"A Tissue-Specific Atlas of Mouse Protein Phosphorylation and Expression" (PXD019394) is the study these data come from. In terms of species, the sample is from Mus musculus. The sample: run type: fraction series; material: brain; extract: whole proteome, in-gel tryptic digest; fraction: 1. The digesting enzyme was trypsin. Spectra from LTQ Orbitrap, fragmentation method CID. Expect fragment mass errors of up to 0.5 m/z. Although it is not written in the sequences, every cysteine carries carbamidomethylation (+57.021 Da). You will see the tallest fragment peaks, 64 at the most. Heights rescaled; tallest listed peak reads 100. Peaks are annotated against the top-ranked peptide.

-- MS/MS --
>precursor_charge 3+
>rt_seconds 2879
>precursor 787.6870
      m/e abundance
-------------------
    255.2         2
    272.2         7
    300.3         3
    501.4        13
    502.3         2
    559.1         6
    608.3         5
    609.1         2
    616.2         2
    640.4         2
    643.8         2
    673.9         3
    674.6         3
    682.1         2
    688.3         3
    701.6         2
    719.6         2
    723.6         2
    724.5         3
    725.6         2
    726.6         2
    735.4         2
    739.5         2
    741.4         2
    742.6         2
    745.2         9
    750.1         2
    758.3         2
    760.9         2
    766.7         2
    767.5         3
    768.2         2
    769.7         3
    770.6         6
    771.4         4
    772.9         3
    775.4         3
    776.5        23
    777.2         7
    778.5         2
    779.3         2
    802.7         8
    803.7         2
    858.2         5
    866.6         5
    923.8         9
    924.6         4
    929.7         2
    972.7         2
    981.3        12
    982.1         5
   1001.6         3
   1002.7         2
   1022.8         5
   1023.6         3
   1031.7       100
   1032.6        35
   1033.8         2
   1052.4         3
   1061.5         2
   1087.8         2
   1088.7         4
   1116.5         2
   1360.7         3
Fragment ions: 776.5: y6+, 1001.6: y8+ +PQ, 501.4: y8++, 1116.5: y9+ +D, 608.3: y10++ +V, 745.2: y13++ +SAD, 802.7: y14++ +D, 866.6: y15++ +Q, 923.8: y16++ +N, 981.3: y17++ +D, 1031.7: y18++ +T, 300.3: b2+ +WI, 1360.7: b12+, 272.2: a2+
Sequence: WITDNQDSADVDPQEHSFTR (0.99)
Modified residues: none; Molecular formula: C100H145N29O38; Calculated mass: 2360.0305 Da; Precursor error: +3.7 ppm; Bonds covered: 10 of 19; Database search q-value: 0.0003; From protein: HECT-type E3 ubiquitin transferase (Herc1, E9PZP8); Position in protein: 1326-1345; Taxon: Mus musculus; Observed mass: 2360.039 Da; Residues the ladder does not order: W1-I2, S8-D10, P13-Q14, E15-R20